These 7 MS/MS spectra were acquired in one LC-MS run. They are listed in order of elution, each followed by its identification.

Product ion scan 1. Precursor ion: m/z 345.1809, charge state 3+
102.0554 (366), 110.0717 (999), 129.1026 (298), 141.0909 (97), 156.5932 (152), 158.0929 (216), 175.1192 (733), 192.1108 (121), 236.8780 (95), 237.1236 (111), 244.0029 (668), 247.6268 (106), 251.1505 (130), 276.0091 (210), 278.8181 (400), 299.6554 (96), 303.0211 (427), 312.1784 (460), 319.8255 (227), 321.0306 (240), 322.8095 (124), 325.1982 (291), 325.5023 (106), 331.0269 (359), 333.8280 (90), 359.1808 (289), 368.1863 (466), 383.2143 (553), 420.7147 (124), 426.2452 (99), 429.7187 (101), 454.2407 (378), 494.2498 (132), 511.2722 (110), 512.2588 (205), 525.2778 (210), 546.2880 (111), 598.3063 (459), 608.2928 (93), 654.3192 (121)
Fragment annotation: 175.12 (y1 +R) | 312.18 (y2 +H) | 156.59 (y2^2) | 383.21 (y3 +A) | 192.11 (y3^2) | 511.27 (y4 +Q) | 598.31 (y5 +S) | 299.66 (y5^2) | 368.19 (y6^2 +H) | 494.25 (y4-NH3) | 247.63 (y4-NH3^2) | 359.18 (y6-H2O^2) | 158.09 (a2) | 251.15 (internal-LH) | 110.07 (imm(H))
Ranked matches:
1. NALHSQAHR (very strong)
Explained intensity: 47%; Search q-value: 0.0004; Source protein: Retrotransposon-like protein 1 (RTL1, A6NKG5); Order not fixed by the main ion series: N1-L3
Probable second peptide in the scan: RPAEAEAHR [z=3] - 325.20 (b3) | 454.24 (b4) | 512.26 (y4) | 525.28 (b5) | 654.32 (b6)

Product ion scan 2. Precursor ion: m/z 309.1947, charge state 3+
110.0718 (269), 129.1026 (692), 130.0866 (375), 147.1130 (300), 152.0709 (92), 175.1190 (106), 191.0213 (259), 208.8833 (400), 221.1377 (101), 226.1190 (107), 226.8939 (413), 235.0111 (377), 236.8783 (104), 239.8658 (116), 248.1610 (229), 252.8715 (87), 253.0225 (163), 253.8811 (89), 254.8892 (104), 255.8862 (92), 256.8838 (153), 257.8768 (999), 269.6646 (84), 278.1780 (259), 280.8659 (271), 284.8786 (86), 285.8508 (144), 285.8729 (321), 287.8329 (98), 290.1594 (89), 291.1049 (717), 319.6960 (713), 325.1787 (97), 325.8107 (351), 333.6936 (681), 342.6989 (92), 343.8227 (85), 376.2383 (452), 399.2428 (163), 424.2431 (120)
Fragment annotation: 147.11 (y1 +K) | 221.14 (b3^2 +RRQ) | 269.66 (b4^2 +P) | 333.69 (b5^2 +Q) | 129.10 (y1-H2O) | 130.09 (y1-NH3) | 424.24 (b3-NH3) | 325.18 (b5-NH3^2)
Ranked matches:
1. RRQPQIK (strong)
Explained intensity: 23%; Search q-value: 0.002; Order not fixed by the main ion series: R1-Q3

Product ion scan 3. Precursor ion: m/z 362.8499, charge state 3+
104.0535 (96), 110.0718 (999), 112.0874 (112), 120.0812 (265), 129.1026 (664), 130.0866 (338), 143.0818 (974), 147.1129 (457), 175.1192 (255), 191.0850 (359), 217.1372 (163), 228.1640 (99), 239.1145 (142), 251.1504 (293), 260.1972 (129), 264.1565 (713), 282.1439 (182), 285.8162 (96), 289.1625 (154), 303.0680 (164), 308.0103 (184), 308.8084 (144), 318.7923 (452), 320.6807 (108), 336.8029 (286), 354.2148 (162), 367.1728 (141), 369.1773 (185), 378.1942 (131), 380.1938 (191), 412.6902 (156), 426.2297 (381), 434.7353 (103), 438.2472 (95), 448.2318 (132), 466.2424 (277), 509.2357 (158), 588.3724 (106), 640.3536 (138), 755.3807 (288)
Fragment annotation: 147.11 (y1 +K) | 640.35 (y6) | 320.68 (y6^2) | 755.38 (y7 +D) | 378.19 (y7^2) | 434.74 (y8^2 +I) | 129.10 (y1-H2O) | 130.09 (y1-NH3) | 191.09 (a2) | 104.05 (imm(M)) | 110.07 (imm(H))
Ranked matches:
1. SMIDGNKGHK (strong)
Explained intensity: 35%; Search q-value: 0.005; Source protein: Voltage-dependent calcium channel subunit alpha-2/delta-2 (CACNA2D2, Q9NY47); Order not fixed by the main ion series: S1-M2, G5-H9

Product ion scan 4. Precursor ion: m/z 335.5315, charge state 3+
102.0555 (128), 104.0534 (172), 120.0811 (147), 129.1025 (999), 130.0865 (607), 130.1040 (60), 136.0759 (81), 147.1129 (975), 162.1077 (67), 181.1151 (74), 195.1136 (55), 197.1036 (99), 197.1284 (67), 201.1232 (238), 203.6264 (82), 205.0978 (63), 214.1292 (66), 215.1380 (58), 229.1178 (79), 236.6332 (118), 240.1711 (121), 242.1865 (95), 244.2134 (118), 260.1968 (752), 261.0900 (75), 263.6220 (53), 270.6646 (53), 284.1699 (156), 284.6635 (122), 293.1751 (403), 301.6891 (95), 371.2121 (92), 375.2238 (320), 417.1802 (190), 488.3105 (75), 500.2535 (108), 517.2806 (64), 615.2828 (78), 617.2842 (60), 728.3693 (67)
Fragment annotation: 147.11 (y1 +K) | 260.20 (y2 +L) | 375.22 (y3 +D) | 488.31 (y4 +I) | 129.10 (b2^2 +KK) | 517.28 (b4 +ME) | 130.09 (y1-NH3) | 242.19 (y2-H2O) | 240.17 (b2-NH3) | 371.21 (b3-NH3) | 500.25 (b4-NH3) | 728.37 (b6-NH3) | 201.12 (internal-ID-CO) | 229.12 (internal-ID) | 261.09 (internal-ME) | 102.06 (imm(E)) | 104.05 (imm(M))
Ranked matches:
1. KKMEIDLK (very strong)
Explained intensity: 68%; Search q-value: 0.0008; Order not fixed by the main ion series: M3-E4

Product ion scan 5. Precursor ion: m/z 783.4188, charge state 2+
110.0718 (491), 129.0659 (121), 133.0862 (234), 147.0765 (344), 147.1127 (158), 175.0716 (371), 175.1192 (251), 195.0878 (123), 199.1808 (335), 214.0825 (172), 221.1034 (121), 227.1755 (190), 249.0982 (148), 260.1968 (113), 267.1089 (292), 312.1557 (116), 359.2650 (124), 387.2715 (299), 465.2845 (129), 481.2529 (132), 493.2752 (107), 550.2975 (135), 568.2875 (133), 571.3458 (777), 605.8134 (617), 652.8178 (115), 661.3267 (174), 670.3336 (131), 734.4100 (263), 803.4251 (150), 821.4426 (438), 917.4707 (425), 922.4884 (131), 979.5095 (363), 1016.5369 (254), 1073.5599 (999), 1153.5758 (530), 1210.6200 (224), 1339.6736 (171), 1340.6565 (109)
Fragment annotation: 175.12 (y1 +R) | 387.27 (y3 +LV) | 803.43 (y7) | 917.47 (y8 +N) | 1016.54 (y9 +V) | 1073.56 (y10 +G) | 1210.62 (y11 +H) | 605.81 (y11^2) | 670.33 (y12^2 +E) | 227.18 (b2 +LI) | 493.28 (b4 +EH) | 550.30 (b5 +G) | 661.33 (y12-H2O^2) | 199.18 (a2) | 465.28 (a4) | 195.09 (internal-HG) | 249.10 (internal-EH-H2O) | 267.11 (internal-EH) | 110.07 (imm(H))
Ranked matches:
1. LIEHGVNTAEDLVR (very strong)
Explained intensity: 52%; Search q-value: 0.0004; Source protein: Cytokine receptor-like factor 3 (CRLF3, Q8IUI8); Order not fixed by the main ion series: T8-D11, L12-V13

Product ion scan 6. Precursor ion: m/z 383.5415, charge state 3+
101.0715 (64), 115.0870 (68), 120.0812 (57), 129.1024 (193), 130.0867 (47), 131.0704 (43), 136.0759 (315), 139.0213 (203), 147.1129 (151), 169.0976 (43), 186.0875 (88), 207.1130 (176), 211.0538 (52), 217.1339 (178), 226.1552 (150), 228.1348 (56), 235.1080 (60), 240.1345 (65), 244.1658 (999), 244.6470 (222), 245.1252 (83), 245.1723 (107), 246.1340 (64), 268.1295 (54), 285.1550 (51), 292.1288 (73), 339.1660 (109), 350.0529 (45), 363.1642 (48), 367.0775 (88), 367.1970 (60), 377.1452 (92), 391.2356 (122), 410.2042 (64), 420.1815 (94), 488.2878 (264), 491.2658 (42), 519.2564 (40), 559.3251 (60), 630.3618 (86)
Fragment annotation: 147.11 (y1 +K) | 244.17 (y2 +P) | 391.24 (y3 +F) | 488.29 (y4 +P) | 244.65 (y4^2) | 559.33 (y5 +A) | 630.36 (y6 +A) | 235.11 (b2 +AY) | 363.16 (b3 +Q) | 519.26 (b5 +GV) | 129.10 (y1-H2O) | 130.09 (y1-NH3) | 226.16 (y2-H2O) | 207.11 (a2) | 169.10 (internal-AP) | 186.09 (internal-QG) | 228.13 (internal-GVA) | 240.13 (internal-AAP) | 285.16 (internal-QGV) | 292.13 (internal-YQ) | 101.07 (imm(Q)) | 120.08 (imm(F)) | 136.08 (imm(Y))
Ranked matches:
1. AYQGVAAPFPK (very strong)
Explained intensity: 70%; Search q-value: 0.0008; Source protein: Neurosecretory protein VGF (VGF, O15240); Order not fixed by the main ion series: A1-Y2, G4-V5

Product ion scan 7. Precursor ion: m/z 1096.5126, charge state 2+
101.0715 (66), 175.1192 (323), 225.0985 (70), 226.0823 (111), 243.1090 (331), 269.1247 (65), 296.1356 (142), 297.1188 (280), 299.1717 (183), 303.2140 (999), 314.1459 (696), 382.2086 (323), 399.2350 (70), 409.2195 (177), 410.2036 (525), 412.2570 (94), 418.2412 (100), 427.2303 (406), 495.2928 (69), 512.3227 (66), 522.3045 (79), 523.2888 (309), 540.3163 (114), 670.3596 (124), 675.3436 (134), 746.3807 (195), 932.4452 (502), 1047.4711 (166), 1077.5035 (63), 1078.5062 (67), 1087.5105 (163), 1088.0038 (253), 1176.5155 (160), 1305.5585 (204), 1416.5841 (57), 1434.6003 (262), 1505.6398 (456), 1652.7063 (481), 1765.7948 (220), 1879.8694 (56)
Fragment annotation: 175.12 (y1 +R) | 303.21 (y2 +K) | 418.24 (y3 +D) | 675.34 (y6 +GAE) | 746.38 (y7 +A) | 932.45 (y9 +GE) | 1047.47 (y10 +D) | 1176.52 (y11 +E) | 1305.56 (y12 +E) | 1434.60 (y13 +E) | 1505.64 (y14 +A) | 1652.71 (y15 +F) | 1765.79 (y16 +L) | 243.11 (b2 +QN) | 314.15 (b3 +A) | 427.23 (b4 +L) | 540.32 (b5 +L) | 1416.58 (y13-H2O) | 225.10 (b2-H2O) | 226.08 (b2-NH3) | 296.14 (b3-H2O) | 297.12 (b3-NH3) | 409.22 (b4-H2O) | 410.20 (b4-NH3) | 522.30 (b5-H2O) | 523.29 (b5-NH3) | 670.36 (b6-NH3) | 101.07 (a1) | 399.24 (a4) | 512.32 (a5) | 1087.51 (parent-H2O^2) | 1088.00 (parent-NH3^2) | 299.17 (internal-NAL) | 412.26 (internal-NALL)
Ranked matches:
1. QNALLFAEEEDGEAGAEDKR (very strong)
Explained intensity: 93%; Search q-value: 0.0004; Order not fixed by the main ion series: Q1-N2, G12-E13, G15-E17

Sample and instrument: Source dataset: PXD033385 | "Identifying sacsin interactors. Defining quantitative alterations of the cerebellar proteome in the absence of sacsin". The study's record names Homo sapiens and Mus musculus. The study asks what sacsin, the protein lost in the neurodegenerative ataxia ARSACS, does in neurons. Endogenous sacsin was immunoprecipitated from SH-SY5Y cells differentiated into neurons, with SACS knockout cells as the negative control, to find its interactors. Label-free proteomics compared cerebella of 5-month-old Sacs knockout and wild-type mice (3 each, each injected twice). Protease used: trypsin. Dissociation method: HCD.